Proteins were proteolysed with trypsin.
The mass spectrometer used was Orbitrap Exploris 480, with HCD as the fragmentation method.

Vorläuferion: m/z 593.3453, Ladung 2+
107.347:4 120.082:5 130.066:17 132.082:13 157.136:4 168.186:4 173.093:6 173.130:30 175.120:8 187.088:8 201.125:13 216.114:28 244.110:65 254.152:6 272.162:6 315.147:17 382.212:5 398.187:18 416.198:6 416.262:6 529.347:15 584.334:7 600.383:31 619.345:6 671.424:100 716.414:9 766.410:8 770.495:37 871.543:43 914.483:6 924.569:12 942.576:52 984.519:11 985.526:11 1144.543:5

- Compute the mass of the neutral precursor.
  Result 1184.676 Da; calc: (m/z − 1.00728) × 2.

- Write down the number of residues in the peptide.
  A total of 11 residues.

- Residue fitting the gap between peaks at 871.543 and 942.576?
  The distance between the peaks is 71.033, which fits the residue mass of alanine (A), 71.037.

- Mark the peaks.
  175.120: y1 +R | 416.262: y3 +QL | 529.347: y4 +L | 600.383: y5 +A | 671.424: y6 +A | 770.495: y7 +V | 871.543: y8 +T | 942.576: y9 +A | 244.110: b2 +GW | 315.147: b3 +A | 416.198: b4 +T | 924.569: y9-H2O | 398.187: b4-H2O | 216.114: a2 | 584.334: p-H2O^2 | 173.093: internal AT

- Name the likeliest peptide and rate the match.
  #1 GWATVAALQLR - 0.99
Probable co-eluting peptide: SIAFFGLSGTGK (2+), giving 201.125: b2 | 272.162: b3 | 619.345: y7 | 766.410: y8 | 984.519: y10